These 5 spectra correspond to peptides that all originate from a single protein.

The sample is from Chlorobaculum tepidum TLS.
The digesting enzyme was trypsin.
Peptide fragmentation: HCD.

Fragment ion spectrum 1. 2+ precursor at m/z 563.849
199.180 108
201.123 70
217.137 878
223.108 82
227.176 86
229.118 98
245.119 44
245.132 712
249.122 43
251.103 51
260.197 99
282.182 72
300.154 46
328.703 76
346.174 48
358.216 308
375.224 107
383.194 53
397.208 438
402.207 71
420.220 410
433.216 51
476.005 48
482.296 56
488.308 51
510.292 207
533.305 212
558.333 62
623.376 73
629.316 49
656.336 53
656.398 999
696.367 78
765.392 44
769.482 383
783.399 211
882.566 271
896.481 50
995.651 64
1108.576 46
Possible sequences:
* MLIIPAIDIK (prob. 99%)
Marked peaks:
199.180 108 int(LI-CO)
201.123 70 n/a
217.137 878 a2
223.108 82 n/a
227.176 86 int(LI)
229.118 98 n/a
245.119 44 n/a
245.132 712 b2
249.122 43 n/a
251.103 51 n/a
260.197 99 y2
282.182 72 int(IPA)
300.154 46 int(AID)
328.703 76 y6^2
346.174 48 n/a
358.216 308 b3
375.224 107 y3
383.194 53 n/a
397.208 438 int(PAID)
402.207 71 n/a
420.220 410 n/a
433.216 51 n/a
476.005 48 n/a
482.296 56 n/a
488.308 51 y4
510.292 207 int(PAIDI)
533.305 212 n/a
558.333 62 n/a
623.376 73 n/a
629.316 49 n/a
656.336 53 n/a
656.398 999 y6
696.367 78 n/a
765.392 44 n/a
769.482 383 y7
783.399 211 n/a
882.566 271 y8
896.481 50 n/a
995.651 64 y9
1108.576 46 n/a
Likely interfering peptide: IDTALDYLSYLGTSR (3+, m/z 563.29): b2 229.118, y4 420.220, y5 533.305, b6 629.316, y6 696.367, y7 783.399, y8 896.481

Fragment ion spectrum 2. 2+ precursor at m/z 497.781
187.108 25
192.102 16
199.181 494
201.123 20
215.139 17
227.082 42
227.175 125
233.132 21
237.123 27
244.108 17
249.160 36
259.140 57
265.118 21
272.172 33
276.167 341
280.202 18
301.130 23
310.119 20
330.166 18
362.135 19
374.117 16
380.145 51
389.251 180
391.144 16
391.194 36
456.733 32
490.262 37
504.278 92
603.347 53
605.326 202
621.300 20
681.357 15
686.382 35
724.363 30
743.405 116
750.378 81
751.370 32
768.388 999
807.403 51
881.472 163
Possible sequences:
* IIYTDITR (prob. 99%)
Marked peaks:
187.108 25 n/a
192.102 16 n/a
199.181 494 a2
201.123 20 n/a
215.139 17 int(IT)
227.082 42 n/a
227.175 125 b2
233.132 21 n/a
237.123 27 int(YT-CO)
244.108 17 n/a
249.160 36 n/a
259.140 57 y2-NH3
265.118 21 int(YT)
272.172 33 n/a
276.167 341 y2
280.202 18 n/a
301.130 23 n/a
310.119 20 n/a
330.166 18 int(TDI)
362.135 19 int(YTD-H2O)
374.117 16 n/a
380.145 51 int(YTD)
389.251 180 y3
391.144 16 n/a
391.194 36 n/a
456.733 32 n/a
490.262 37 n/a
504.278 92 y4
603.347 53 n/a
605.326 202 y5
621.300 20 n/a
681.357 15 n/a
686.382 35 n/a
724.363 30 n/a
743.405 116 n/a
750.378 81 y6-H2O
751.370 32 y6-NH3
768.388 999 y6
807.403 51 n/a
881.472 163 y7

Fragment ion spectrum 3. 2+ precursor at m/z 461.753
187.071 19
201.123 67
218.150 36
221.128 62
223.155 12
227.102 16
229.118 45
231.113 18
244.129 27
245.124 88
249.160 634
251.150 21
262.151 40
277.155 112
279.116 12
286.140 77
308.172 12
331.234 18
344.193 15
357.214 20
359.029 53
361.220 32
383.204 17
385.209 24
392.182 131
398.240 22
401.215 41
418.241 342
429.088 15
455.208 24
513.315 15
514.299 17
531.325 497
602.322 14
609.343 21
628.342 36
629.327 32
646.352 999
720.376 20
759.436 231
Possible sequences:
* YLDIGVSR (prob. 99%)
Marked peaks:
187.071 19 n/a
201.123 67 int(LD-CO)
218.150 36 n/a
221.128 62 n/a
223.155 12 n/a
227.102 16 n/a
229.118 45 int(LD)
231.113 18 n/a
244.129 27 int(GVS)
245.124 88 y2-NH3
249.160 634 a2
251.150 21 n/a
262.151 40 y2
277.155 112 b2
279.116 12 n/a
286.140 77 int(DIG)
308.172 12 n/a
331.234 18 n/a
344.193 15 y3-NH3
357.214 20 int(IGVS)
359.029 53 n/a
361.220 32 y3
383.204 17 n/a
385.209 24 int(DIGV)
392.182 131 b3
398.240 22 n/a
401.215 41 y4-NH3
418.241 342 y4
429.088 15 n/a
455.208 24 n/a
513.315 15 y5-H2O
514.299 17 y5-NH3
531.325 497 y5
602.322 14 n/a
609.343 21 n/a
628.342 36 y6-H2O
629.327 32 y6-NH3
646.352 999 y6
720.376 20 n/a
759.436 231 y7

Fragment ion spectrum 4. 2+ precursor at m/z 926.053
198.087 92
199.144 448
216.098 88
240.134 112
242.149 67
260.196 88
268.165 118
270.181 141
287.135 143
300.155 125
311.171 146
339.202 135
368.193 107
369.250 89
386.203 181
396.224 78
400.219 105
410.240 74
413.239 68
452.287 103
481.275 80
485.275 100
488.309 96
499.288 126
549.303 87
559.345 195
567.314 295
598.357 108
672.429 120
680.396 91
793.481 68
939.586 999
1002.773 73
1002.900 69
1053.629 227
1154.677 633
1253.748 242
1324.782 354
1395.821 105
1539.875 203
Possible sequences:
* VVIGSAAVTNPGLIADLLK (prob. 99%)
Marked peaks:
198.087 92 int(TN-H2O)
199.144 448 b2
216.098 88 int(TN)
240.134 112 n/a
242.149 67 int(AAV)
260.196 88 y2
268.165 118 int(PGL)
270.181 141 int(VIG)
287.135 143 int(GSAA)
300.155 125 int(IAD)
311.171 146 n/a
339.202 135 n/a
368.193 107 n/a
369.250 89 b4
386.203 181 int(AVTN)
396.224 78 n/a
400.219 105 n/a
410.240 74 n/a
413.239 68 int(LIAD)
452.287 103 int(PGLIA)
481.275 80 n/a
485.275 100 n/a
488.309 96 y4
499.288 126 n/a
549.303 87 n/a
559.345 195 y5
567.314 295 int(PGLIAD)
598.357 108 b7
672.429 120 y6
680.396 91 n/a
793.481 68 n/a
939.586 999 y9
1002.773 73 n/a
1002.900 69 n/a
1053.629 227 y10
1154.677 633 y11
1253.748 242 y12
1324.782 354 y13
1395.821 105 y14
1539.875 203 y16

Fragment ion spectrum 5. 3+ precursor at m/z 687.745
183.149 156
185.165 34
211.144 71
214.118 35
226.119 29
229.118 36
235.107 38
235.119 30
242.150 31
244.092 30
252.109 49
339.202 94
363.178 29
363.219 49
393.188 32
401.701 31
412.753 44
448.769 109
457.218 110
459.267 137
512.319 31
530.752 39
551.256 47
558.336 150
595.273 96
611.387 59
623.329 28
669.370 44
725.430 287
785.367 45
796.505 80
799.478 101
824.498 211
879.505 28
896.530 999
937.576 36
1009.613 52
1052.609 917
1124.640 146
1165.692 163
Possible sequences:
* IREIVNVLDIPIQVGGGIR (prob. 99%)
Marked peaks:
183.149 156 int(IP-CO)
185.165 34 n/a
211.144 71 int(IP)
214.118 35 int(VN)
226.119 29 n/a
229.118 36 int(LD)
235.107 38 n/a
235.119 30 n/a
242.150 31 int(IQ)
244.092 30 n/a
252.109 49 n/a
339.202 94 int(PIQ)
363.178 29 n/a
363.219 49 b6^2
393.188 32 n/a
401.701 31 n/a
412.753 44 b7^2
448.769 109 y9^2
457.218 110 n/a
459.267 137 y5
512.319 31 b4
530.752 39 n/a
551.256 47 n/a
558.336 150 y6
595.273 96 n/a
611.387 59 b5
623.329 28 n/a
669.370 44 y7-NH3
725.430 287 b6
785.367 45 n/a
796.505 80 a7
799.478 101 y8
824.498 211 b7
879.505 28 y9-NH3
896.530 999 y9
937.576 36 b8
1009.613 52 y10
1052.609 917 b9
1124.640 146 y11
1165.692 163 b10

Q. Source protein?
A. 1-(5-phosphoribosyl)-5-[(5-phosphoribosylamino)methylideneamino] imidazole-4-carboxamide isomerase (hisA, Q8KF55).

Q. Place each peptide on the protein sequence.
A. MLIIPAIDIK (1-10), IREIVNVLDIPIQVGGGIR (66-84), YLDIGVSR (92-99), VVIGSAAVTNPGLIADLLK (100-118), IIYTDITR (164-171).

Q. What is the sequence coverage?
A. They cover 25% of the protein, 64 of its 260 residues.